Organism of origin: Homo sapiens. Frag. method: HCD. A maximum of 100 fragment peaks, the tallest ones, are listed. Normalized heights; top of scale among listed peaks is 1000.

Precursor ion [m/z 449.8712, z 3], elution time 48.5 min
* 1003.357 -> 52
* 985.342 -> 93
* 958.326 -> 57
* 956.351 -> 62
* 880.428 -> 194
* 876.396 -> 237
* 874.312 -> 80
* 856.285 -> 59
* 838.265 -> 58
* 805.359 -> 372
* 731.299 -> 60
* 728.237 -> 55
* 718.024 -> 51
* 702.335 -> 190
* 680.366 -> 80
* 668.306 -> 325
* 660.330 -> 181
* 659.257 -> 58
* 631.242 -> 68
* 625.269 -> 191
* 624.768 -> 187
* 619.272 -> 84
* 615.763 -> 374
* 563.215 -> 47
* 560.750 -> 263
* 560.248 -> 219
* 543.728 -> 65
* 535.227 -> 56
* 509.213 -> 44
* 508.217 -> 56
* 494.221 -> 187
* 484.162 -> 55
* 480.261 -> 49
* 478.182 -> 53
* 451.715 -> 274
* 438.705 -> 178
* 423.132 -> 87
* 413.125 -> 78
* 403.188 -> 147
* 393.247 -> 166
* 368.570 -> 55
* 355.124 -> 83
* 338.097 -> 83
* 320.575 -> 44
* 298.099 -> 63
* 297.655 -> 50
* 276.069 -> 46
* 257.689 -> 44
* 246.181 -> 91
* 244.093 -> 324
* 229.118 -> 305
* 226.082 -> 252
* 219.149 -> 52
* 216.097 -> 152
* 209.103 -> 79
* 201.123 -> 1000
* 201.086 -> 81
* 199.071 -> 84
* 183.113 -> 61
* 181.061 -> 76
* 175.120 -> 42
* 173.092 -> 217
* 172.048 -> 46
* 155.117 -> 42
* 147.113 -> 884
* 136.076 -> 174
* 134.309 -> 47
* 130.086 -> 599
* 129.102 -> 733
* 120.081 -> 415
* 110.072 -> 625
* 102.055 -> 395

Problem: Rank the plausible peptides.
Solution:
  VENEAHC(cam)DFVK 99%

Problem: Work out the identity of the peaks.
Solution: 102.055 -> imm. E | 110.072 -> imm. H | 120.081 -> imm. F | 129.102 -> y1-H2O | 130.086 -> y1-NH3 | 147.113 -> y1 | 173.092 -> int. EA-CO | 201.086 -> int. EA | 201.123 -> a2 | 209.103 -> int. AH | 216.097 -> int. EN-CO | 226.082 -> int. EN-H2O | 229.118 -> b2 | 244.093 -> int. EN | 246.181 -> y2 | 298.099 -> int. HC(cam) | 393.247 -> y3 | 403.188 -> y6^2 | 413.125 -> int. HC(cam)D | 423.132 -> int. C(cam)DF | 438.705 -> y7^2 | 478.182 -> b8^2 | 484.162 -> int. AHC(cam)D | 494.221 -> y8-H2O^2 | 560.248 -> y9^2 | 560.750 -> y9^2 isotope | 615.763 -> y10-H2O^2 | 624.768 -> y10^2 | 625.269 -> y10^2 isotope | 668.306 -> y5 | 805.359 -> y6 | 876.396 -> y7

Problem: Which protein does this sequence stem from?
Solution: Septin-6 (SEPTIN6, Q14141), residues 263 to 273.

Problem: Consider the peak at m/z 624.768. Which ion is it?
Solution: The peak at m/z 624.768 belongs to y10^2, i.e. the last 10 residues (ENEAHCDFVK), charge 2+.

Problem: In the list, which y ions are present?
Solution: y1, y2, y3, y5, y6, y7, y9 and y10.

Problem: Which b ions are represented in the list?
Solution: b2 and b8.